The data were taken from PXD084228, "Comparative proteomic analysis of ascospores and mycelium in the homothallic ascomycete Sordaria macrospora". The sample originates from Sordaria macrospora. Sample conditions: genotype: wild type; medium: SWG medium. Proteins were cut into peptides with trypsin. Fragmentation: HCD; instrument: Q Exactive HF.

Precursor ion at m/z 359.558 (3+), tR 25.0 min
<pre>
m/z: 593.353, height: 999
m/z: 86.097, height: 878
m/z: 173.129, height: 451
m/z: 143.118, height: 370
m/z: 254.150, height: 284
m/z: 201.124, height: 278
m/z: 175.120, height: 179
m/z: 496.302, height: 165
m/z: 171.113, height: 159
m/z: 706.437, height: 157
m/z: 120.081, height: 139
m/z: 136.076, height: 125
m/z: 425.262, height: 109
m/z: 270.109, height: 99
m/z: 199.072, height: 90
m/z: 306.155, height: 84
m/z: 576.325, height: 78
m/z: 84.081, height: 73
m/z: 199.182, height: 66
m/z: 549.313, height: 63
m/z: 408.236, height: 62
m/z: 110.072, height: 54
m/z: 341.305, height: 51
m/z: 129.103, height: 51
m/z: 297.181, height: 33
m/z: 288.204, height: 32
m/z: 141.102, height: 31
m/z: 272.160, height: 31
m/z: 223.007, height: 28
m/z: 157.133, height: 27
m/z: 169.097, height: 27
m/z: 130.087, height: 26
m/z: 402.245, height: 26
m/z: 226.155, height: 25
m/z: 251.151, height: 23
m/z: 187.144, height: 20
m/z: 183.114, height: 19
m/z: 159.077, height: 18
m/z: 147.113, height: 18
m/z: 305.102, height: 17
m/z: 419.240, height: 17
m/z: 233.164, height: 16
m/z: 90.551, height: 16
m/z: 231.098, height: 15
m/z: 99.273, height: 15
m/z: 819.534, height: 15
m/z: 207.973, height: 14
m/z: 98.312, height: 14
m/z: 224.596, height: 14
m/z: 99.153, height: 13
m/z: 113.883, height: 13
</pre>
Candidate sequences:
  VASLLPAHIR (99%)
Mods: none
Chemical formula: C49H85N15O12
Matched intensity: 81%
Backbone bonds with an ion: 7 of 9
Source protein: Phospho-2-dehydro-3-deoxyheptonate aldolase (SMACR_04834, A0A8S8ZV66)
What each peak is:
  86.097 imm. L/I
  110.072 imm. H
  141.102 int(PA-CO)
  143.118 a2+
  159.077 int(AS)
  169.097 int(PA)
  171.113 b2+
  173.129 int(SL-CO)
  175.120 y1+
  183.114 int(SL-H2O)
  201.124 int(SL)
  251.151 int(HI)
  254.150 int(ASL-H2O)
  272.160 int(ASL)
  288.204 y2+
  297.181 y5++
  306.155 int(PAH)
  408.236 y3-NH3+
  419.240 int(LPAH)
  425.262 y3+
  496.302 y4+
  576.325 y5-NH3+
  593.353 y5+
  706.437 y6+